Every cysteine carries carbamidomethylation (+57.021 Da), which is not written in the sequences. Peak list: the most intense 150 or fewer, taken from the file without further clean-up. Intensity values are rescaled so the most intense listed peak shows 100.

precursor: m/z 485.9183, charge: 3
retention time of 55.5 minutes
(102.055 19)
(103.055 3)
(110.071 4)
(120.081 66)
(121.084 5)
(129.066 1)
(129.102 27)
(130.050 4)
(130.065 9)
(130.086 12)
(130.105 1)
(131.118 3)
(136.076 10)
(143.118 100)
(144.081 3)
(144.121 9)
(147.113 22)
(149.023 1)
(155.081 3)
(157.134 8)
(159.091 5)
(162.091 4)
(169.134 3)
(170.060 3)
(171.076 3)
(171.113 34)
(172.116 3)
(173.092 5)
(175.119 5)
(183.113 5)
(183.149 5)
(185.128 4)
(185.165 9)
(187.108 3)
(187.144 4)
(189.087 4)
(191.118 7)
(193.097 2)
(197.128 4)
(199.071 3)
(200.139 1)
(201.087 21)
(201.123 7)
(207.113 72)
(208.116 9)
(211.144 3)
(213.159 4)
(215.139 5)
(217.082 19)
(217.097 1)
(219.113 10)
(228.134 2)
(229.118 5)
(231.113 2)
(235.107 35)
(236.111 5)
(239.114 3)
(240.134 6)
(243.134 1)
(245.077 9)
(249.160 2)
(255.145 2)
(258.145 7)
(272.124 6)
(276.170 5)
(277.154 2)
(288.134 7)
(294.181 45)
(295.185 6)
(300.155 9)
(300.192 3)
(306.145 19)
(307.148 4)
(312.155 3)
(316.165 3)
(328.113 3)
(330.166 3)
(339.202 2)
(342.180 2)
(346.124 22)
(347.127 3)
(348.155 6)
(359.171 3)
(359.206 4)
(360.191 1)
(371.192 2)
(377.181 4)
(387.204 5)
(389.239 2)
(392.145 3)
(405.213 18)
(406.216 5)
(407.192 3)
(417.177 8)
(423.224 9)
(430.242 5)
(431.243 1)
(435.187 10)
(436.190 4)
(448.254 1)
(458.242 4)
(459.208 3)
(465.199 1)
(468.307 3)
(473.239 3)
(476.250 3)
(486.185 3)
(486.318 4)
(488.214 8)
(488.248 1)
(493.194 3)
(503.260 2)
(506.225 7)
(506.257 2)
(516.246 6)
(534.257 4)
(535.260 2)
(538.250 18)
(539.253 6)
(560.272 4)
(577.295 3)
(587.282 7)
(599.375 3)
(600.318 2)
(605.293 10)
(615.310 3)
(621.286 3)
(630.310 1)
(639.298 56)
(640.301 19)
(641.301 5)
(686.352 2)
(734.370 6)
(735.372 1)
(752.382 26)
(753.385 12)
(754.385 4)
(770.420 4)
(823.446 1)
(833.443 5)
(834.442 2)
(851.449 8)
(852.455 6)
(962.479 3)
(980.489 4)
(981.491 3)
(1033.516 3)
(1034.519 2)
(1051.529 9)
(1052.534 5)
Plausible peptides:
  AVSFAEVLTDEFK (confidence 0.99)
Mods: none
Chemical formula: C67H102N14O22
Theoretical neutral mass: 1454.7293 Da
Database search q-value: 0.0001
Protein: Serine hydroxymethyltransferase (glyA, A3DEB1)
Position in protein: 270-282
Neutral mass: 1454.733 Da
Identified fragments:
y1 147.11
y2 294.18
y3 423.22
y4 538.25
y5 639.30
y6 752.38
y7 851.45
y8 980.49
y9 1051.53
b2 171.11
b3 258.15
b4 405.21
b5 476.25
b6 605.29
b10 1033.52
y1-H2O 129.10
y1-NH3 130.09
y2-H2O 276.17
y2-NH3 277.15
y5-H2O 621.29
y6-H2O 734.37
y7-H2O 833.44
y8-H2O 962.48
b3-H2O 240.13
b4-H2O 387.20
b5-H2O 458.24
b6-H2O 587.28
b7-H2O 686.35
a2 143.12
a5 448.25
a6 577.30
internal AE-CO 173.09
internal VL-CO 185.17
internal VS 187.11
internal LT-CO 187.14
internal TD-CO 189.09
internal FA-CO 191.12
internal LT-H2O 197.13
internal TD-H2O 199.07
internal AE 201.09
internal EV-CO 201.12
internal SF-CO 207.11
internal VL 213.16
internal LT 215.14
internal TD 217.08
internal SF-H2O 217.10
internal FA 219.11
internal EV 229.12
internal SF 235.11
internal DE 245.08
internal SFA-H2O 288.13
internal AEV 300.16
internal SFA 306.15
internal LTD-H2O 312.16
internal TDE-H2O 328.11
internal LTD 330.17
internal TDE 346.12
internal FAE 348.16
internal DEF 392.15
internal SFAE 435.19
internal LTDE 459.21
internal TDEF 493.19
immonium E 102.06
immonium F 120.08
immonium F M+1 121.08
a2 M+1 144.12
b2 M+1 172.12
internal SF-CO M+1 208.12
internal SF M+1 236.11
y2 M+1 295.19
internal SFA M+1 307.15
internal TDE M+1 347.13
b4 M+1 406.22
internal SFAE M+1 436.19
y4 M+1 539.25
y5 M+1 640.30
y5 M+2 641.30
y6-H2O M+1 735.37
y6 M+1 753.39
y6 M+2 754.39
y7-H2O M+1 834.44
y7 M+1 852.46
y8 M+1 981.49
b10 M+1 1034.52
y9 M+1 1052.53

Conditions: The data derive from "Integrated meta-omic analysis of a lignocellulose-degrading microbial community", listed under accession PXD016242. The sample: organism: SEM1b microbial consortium (Ruminiclostridium thermocellum, Coprothermobacter proteolyticus, Methanothermobacter thermautotrophicus and others); material: cells from culture; medium: spruce cellulose medium; time: 23 h. Protein digestion was performed with trypsin. Fragmentation: HCD; instrument: Q Exactive.